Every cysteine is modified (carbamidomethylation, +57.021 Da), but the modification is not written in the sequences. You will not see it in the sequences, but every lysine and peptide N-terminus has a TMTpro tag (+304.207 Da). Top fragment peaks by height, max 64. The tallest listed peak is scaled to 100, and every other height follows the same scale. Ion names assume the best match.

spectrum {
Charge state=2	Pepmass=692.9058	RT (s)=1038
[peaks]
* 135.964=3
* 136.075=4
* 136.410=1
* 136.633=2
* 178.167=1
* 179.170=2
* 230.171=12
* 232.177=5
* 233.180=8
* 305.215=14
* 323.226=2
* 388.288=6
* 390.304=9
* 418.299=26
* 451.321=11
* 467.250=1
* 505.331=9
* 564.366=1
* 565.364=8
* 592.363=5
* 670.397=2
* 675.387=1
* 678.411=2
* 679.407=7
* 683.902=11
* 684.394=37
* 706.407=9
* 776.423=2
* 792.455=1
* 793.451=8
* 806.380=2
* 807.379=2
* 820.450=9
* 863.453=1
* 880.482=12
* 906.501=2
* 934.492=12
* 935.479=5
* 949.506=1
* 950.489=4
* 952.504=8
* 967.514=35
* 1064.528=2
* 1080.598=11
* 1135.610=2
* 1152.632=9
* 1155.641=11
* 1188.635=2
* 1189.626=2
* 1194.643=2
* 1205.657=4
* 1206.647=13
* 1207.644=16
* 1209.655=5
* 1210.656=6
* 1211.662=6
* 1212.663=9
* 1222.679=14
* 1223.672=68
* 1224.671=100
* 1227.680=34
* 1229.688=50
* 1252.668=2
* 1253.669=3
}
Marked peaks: 451.32 y1 +K | 565.36 y2 +N | 679.41 y3 +N | 793.45 y4 +N | 880.48 y5 +S | 967.51 y6 +S | 418.30 b1 +L | 505.33 b2 +S | 592.36 b3 +S | 706.41 b4 +N | 820.45 b5 +N | 934.49 b6 +N | 776.42 y4-NH3 | 863.45 y5-NH3 | 949.51 y6-H2O | 950.49 y6-NH3 | 390.30 a1 | 564.37 a3 | 678.41 a4 | 792.46 a5 | 906.50 a6 | 683.90 precursor-H2O++ | 684.39 precursor-NH3++ | 305.22 intact tag
Best candidate: LSSNNNK (prob. 99%)
Theoretical neutral mass: 1383.7967 Da
Mass error: +0.2 ppm
Share of listed intensity explained: 35%
Bond coverage: 6 of 6
Protein: GB1/RHD3-type G domain-containing protein (Atl2, Q8BYP9)
Location: 404-410
Taxon: Mus musculus
Stretches of unproven order: none

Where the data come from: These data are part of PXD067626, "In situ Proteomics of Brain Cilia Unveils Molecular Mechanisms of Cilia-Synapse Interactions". The sample was prepared from Mus musculus. The sample: extract: streptavidin-enriched biotinylated proteins; fraction: fraction 7. The digesting enzyme was trypsin. Fragmentation type: HCD.